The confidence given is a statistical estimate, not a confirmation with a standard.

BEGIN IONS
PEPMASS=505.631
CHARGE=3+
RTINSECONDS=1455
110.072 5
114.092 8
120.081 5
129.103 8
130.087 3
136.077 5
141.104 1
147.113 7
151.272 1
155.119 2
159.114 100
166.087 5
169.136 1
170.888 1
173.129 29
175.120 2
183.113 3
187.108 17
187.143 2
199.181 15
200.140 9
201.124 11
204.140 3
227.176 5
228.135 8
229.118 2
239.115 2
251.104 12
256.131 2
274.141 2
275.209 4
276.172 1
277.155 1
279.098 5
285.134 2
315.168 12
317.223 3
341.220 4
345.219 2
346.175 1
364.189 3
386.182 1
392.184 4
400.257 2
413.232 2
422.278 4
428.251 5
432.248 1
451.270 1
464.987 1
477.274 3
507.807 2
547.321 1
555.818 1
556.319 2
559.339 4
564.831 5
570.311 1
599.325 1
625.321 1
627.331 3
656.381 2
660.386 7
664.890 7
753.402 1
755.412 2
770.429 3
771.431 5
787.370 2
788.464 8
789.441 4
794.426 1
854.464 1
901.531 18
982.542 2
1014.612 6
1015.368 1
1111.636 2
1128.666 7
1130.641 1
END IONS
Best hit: SVSLNLLQTHFKK (very high, 99%)
Modifications: none
Share of listed intensity explained: 76%
Bonds covered: 10 of 12
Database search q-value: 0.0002
Protein match: Triacylglycerol hydrolase DDHD2 (DDHD2, O94830)
Neutral mass: 1513.871 Da
Fragment ions:
110.072  imm(H)
120.081  imm(F)
129.103  y1-H2O
130.087  y1-NH3
147.113  y1
159.114  a2
173.129  SL-CO internal
183.113  SL-H2O internal
187.108  b2
199.181  LL-CO internal
200.140  LN-CO internal
201.124  SL internal
227.176  LL internal
228.135  LN internal
239.115  TH internal
256.131  b3-H2O
274.141  b3
275.209  y2
276.172  FK internal
285.134  HF internal
315.168  SLN internal
341.220  LNL internal
386.182  THF internal
413.232  HFK internal
422.278  y3
428.251  SLNL internal
451.270  y7(2+)
507.807  y8(2+)
556.319  y9-NH3(2+)
559.339  y4
564.831  y9(2+)
656.381  y11-NH3(2+)
660.386  y5
664.890  y11(2+)
770.429  y6-H2O
901.531  y7
1014.612  y8
1111.636  y9-NH3
1128.666  y9

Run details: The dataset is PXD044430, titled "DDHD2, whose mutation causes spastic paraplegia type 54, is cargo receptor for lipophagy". Sample organism: Homo sapiens. The sample: strain: 293T; material: cell lysate; genotype: FLAG-DDHD2 overexpression; treatment: oleic acid; extract: anti-FLAG immunoprecipitation. Digestion of the proteins employed trypsin. Recorded with HCD fragmentation (instrument: Orbitrap Fusion Lumos).